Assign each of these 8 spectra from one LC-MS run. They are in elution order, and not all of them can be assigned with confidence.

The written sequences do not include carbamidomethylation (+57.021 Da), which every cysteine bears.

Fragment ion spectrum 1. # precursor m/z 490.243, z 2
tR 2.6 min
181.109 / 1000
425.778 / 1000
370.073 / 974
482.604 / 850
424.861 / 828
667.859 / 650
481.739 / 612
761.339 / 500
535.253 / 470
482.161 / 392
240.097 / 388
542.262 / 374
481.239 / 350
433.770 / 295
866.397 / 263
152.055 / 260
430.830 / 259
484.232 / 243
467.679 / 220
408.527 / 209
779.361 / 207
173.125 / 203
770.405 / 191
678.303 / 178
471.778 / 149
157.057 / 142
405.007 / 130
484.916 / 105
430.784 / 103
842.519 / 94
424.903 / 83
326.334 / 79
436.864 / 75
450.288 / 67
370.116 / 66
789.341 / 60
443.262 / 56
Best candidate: LSTSSNSQR [likely, 65%]
Assigned peaks: 481.74 -> parent-NH3++; 761.34 -> y7-H2O; 481.24 -> parent-H2O++; 866.40 -> y8; 779.36 -> y7; 173.13 -> a2; 678.30 -> y6

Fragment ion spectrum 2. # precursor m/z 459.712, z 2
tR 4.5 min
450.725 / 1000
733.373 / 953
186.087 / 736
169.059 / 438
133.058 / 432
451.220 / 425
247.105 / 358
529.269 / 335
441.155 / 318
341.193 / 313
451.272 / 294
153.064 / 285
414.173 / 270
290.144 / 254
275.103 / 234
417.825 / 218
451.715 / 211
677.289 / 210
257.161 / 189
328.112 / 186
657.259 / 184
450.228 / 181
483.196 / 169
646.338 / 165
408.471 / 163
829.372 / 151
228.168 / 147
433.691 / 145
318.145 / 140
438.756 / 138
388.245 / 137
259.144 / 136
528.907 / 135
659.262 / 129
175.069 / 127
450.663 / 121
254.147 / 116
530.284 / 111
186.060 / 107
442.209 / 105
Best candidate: unassigned

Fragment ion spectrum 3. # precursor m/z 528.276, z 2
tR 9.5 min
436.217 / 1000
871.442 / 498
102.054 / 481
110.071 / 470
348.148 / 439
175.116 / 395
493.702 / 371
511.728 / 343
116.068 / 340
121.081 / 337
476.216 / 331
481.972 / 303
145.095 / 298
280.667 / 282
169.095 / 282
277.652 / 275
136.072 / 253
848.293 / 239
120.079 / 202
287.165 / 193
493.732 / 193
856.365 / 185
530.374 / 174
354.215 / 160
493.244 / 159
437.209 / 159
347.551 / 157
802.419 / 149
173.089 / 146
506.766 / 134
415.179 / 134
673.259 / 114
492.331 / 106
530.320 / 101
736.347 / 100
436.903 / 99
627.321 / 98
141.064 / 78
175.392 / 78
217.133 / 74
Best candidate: none found

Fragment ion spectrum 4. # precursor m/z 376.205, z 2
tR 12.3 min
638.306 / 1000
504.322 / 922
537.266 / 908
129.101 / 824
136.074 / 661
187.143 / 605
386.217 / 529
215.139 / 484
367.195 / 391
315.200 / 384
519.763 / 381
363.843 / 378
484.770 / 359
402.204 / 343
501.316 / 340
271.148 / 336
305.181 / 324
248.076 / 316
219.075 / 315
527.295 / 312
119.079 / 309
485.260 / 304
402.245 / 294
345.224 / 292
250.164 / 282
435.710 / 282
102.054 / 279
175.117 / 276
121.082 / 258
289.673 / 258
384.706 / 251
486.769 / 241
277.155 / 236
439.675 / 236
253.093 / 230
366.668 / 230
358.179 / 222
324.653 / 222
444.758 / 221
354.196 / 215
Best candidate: unassigned

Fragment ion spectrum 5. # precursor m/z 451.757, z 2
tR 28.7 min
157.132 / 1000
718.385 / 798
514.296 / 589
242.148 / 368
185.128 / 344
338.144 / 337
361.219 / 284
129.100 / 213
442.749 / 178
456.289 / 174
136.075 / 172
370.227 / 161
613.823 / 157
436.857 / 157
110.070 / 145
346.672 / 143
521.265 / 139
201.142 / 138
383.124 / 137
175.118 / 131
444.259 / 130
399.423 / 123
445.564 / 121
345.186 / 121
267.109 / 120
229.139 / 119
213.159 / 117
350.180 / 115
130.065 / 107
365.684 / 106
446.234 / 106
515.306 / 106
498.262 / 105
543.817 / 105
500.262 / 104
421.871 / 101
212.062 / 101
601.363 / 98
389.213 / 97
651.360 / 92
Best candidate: no reliable match

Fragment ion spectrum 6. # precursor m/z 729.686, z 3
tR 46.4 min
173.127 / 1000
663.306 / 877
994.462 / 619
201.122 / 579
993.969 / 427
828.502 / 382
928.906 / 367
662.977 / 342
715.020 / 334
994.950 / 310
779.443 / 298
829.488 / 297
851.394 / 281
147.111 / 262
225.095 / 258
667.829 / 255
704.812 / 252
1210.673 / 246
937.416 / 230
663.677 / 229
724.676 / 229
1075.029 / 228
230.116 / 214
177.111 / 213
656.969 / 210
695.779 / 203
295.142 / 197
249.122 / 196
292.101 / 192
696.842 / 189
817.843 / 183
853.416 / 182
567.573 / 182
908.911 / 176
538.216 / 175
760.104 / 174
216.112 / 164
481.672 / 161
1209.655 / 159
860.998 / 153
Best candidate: no reliable match

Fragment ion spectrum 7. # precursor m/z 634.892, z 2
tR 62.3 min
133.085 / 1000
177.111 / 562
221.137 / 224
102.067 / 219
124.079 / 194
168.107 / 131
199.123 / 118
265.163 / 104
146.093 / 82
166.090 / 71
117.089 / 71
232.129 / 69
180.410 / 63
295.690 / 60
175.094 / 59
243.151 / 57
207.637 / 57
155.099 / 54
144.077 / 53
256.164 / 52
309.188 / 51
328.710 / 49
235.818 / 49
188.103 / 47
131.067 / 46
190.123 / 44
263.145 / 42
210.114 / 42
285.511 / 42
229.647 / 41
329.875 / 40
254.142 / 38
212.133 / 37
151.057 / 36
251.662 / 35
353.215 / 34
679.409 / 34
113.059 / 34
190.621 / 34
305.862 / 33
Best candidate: not identified

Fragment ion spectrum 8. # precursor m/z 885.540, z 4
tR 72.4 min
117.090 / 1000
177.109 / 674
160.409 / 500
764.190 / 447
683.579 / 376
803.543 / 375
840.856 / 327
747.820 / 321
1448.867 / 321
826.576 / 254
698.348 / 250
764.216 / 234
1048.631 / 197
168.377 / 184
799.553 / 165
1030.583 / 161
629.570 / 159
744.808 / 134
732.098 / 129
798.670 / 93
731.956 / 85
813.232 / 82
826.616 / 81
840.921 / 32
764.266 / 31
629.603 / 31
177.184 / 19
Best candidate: no peptide assigned

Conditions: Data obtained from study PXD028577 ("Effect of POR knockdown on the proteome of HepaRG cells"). The sample originates from Homo sapiens. Conditions of this sample: strain: HepaRG; material: differentiated HepaRG cells; genotype: vector control. Proteins were cut into peptides with trypsin. Mass spectrometer used: 6550 iFunnel Q-TOF LC/MS.